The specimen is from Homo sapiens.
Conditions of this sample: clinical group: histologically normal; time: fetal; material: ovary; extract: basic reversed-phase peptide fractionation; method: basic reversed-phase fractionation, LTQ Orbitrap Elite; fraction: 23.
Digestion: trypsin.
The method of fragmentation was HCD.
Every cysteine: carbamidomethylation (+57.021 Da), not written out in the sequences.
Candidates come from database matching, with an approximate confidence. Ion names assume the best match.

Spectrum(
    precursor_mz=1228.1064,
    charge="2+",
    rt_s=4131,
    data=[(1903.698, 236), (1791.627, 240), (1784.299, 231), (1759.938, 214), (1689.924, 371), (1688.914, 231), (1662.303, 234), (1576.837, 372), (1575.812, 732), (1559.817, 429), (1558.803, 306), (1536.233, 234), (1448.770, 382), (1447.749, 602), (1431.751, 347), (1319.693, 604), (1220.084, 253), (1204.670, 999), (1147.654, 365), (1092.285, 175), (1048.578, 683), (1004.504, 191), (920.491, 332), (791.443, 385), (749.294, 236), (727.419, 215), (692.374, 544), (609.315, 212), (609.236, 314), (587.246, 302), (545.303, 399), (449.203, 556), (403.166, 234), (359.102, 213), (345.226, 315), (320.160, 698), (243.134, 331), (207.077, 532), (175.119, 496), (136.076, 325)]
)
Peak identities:
y1 +R 175.12
y3 +AV 345.23
y5 +AE 545.30
y6 +F 692.37
y7 +V 791.44
y8 +E 920.49
y9 +K 1048.58
y10 +V 1147.65
y11 +G 1204.67
y12 +D 1319.69
y13 +Q 1447.75
y14 +Q 1575.81
y15 +L 1688.91
y16 +A 1759.94
b1 +(+43.01)-Y 207.08
b2 +L 320.16
b3 +E 449.20
b4 +C 609.24
y14-NH3 1558.80
b6-H2O 749.29
int. LE 243.13
int. LEC 403.17
Imm-Y 136.08
y14-NH3 isotope 1559.82
y15 isotope 1689.92
Putative peptide: (+43.01)-YLECSALQQDGVKEVFAEAVR - almost certain, 99%
Mods: carbamylation on the N-terminus | Intensity explained: 75% | Cleavages seen: 18 of 20 | Species: Homo sapiens | Precursor neutral mass: 2454.198 Da | Residues the ladder does not order: A17-E18, A19-V20